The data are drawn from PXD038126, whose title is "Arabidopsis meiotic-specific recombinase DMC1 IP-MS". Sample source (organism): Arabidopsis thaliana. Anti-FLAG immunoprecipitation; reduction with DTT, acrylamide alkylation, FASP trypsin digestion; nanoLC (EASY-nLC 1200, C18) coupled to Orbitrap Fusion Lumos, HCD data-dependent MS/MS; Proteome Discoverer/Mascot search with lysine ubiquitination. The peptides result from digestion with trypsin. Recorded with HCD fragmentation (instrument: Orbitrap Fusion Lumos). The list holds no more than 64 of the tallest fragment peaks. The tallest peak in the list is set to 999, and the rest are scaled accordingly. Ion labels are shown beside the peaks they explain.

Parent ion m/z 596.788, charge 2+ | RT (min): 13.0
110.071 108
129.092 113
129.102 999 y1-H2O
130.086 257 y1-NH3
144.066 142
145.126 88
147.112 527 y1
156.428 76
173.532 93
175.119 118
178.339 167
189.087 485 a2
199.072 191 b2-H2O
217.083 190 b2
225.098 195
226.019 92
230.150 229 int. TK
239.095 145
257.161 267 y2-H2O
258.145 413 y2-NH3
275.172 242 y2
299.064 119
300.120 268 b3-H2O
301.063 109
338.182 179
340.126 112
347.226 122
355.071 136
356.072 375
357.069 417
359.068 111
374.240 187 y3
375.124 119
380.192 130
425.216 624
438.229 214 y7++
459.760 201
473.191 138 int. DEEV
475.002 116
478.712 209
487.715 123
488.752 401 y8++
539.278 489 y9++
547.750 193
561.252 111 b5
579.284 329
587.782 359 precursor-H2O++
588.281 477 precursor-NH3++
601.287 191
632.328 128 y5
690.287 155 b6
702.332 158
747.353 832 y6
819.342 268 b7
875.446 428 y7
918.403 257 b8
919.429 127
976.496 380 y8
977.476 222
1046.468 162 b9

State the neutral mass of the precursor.
Multiplying (m/z − 1.00728) by 2 gives a neutral mass of 1191.561 Da.

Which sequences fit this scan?
DTTKDEEVQK
Probability: 99%
Could also be: none close

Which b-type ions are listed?
b2, b5, b6, b7, b8 and b9.

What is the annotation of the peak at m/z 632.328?
Ion y5 is the peak at m/z 632.328: the last 5 residues (EEVQK), charge 1+.